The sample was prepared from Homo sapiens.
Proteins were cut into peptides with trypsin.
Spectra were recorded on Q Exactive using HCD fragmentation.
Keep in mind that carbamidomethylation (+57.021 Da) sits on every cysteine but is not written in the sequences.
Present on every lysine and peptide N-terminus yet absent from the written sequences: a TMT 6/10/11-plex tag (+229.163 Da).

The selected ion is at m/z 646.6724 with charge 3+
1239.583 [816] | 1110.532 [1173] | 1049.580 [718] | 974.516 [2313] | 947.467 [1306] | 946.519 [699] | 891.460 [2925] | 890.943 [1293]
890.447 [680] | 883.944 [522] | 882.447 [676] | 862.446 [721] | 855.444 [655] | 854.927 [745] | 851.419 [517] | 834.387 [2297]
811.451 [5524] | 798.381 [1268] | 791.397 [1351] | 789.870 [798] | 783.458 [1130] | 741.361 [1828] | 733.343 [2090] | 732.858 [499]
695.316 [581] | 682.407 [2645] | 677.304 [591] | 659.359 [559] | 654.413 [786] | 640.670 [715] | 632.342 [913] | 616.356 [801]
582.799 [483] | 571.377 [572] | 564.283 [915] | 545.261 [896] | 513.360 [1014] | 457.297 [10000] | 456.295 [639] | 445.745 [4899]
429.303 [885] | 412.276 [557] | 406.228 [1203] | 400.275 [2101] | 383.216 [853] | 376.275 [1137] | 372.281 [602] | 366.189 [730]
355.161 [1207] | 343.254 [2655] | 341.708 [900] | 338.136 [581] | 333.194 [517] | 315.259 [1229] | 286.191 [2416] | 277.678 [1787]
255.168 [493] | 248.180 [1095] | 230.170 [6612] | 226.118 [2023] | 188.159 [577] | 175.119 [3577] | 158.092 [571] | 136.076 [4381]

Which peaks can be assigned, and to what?
y(1) +R 175.119
y(7) 851.419
y(9)++ +YL 564.283
y(12)++ +PQE 741.361
y(13)++ +N 798.381
b(1) +L 343.254
b(2) +N 457.297
b(4) +PQ 682.407
b(5) +E 811.451
b(6) +Y 974.516
b(13)++ 882.447
y(1)-NH3 158.092
y(4)-NH3 545.261
y(6)-NH3 733.343
y(7)-NH3 834.387
y(8)-NH3 947.467
y(9)-NH3 1110.532
y(10)-NH3 1239.583
y(13)-NH3++ 789.870
a(1) 315.259
a(2) 429.303
a(4) 654.413
a(5) 783.458
a(6) 946.519
prec-H2O+++ 640.670
PQ internal 226.118
PQE internal 355.161
imm. Y 136.076
tag ion 230.170

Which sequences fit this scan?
{"LNPQEYLTSTACRR": 0.99}

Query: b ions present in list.
b1, b2, b4, b5, b6 and b13.

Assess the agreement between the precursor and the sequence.
Theoretical m/z 646.6737; mass error -2.0 ppm.

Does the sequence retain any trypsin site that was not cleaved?
missed=1; after R13.